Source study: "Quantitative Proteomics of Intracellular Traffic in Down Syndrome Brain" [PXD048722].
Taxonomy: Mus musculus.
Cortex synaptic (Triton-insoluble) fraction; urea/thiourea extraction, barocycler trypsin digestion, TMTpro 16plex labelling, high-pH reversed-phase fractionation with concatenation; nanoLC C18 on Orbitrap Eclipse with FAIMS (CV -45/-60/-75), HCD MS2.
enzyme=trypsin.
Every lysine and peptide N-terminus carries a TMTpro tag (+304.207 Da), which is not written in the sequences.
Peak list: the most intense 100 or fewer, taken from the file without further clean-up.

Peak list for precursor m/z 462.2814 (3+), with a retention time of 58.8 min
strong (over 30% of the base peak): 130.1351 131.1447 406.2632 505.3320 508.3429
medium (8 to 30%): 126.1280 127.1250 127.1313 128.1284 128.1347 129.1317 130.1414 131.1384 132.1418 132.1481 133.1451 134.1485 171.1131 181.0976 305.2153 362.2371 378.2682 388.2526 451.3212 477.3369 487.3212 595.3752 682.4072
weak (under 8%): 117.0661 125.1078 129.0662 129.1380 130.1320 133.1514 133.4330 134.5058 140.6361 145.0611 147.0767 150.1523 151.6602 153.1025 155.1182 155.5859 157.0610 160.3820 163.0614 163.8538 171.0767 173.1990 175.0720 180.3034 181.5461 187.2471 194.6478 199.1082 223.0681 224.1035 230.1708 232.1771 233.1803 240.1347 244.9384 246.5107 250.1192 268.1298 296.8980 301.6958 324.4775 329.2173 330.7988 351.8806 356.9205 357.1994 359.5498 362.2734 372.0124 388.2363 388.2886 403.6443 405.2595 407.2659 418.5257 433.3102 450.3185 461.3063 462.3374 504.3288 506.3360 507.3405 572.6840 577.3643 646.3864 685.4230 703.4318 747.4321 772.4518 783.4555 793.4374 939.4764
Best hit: TVPTSSGK
Probability correct: 0.99
Could also be: none
PTMs: only the fixed ones | Calculated mass: 1383.8219 Da | Explained intensity: 81% | Cleavages seen: 7 of 7 | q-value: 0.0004 | Protein: G protein-regulated inducer of neurite outgrowth 1 (Gprin1, Q3UNH4) | Residues: 507-514 | Residues whose order the peaks leave open: none
Interpreted peaks: 117.0661 -> internal SG-CO | 126.1280 -> reporter ion | 127.1250 -> reporter ion | 127.1313 -> reporter ion | 128.1284 -> reporter ion | 128.1347 -> reporter ion | 129.1317 -> reporter ion | 129.1380 -> reporter ion | 130.1320 -> reporter ion | 130.1351 -> reporter ion | 130.1414 -> reporter ion | 131.1384 -> reporter ion | 131.1447 -> reporter ion | 132.1418 -> reporter ion | 132.1481 -> reporter ion | 133.1451 -> reporter ion | 133.1514 -> reporter ion | 134.1485 -> reporter ion | 145.0611 -> internal SG | 147.0767 -> internal SS-CO | 157.0610 -> internal SS-H2O | 171.1131 -> internal PT-CO | 175.0720 -> internal SS | 181.0976 -> internal PT-H2O | 199.1082 -> internal PT | 305.2153 -> intact tag | 378.2682 -> a1 | 406.2632 -> b1 | 407.2659 -> b1 iso1 | 433.3102 -> y1-H2O | 451.3212 -> y1 | 477.3369 -> a2 | 487.3212 -> b2-H2O | 505.3320 -> b2 | 506.3360 -> b2 iso1 | 508.3429 -> y2 | 577.3643 -> y3-H2O | 595.3752 -> y3 | 682.4072 -> y4 | 685.4230 -> b4-H2O | 703.4318 -> b4 | 772.4518 -> b5-H2O | 783.4555 -> y5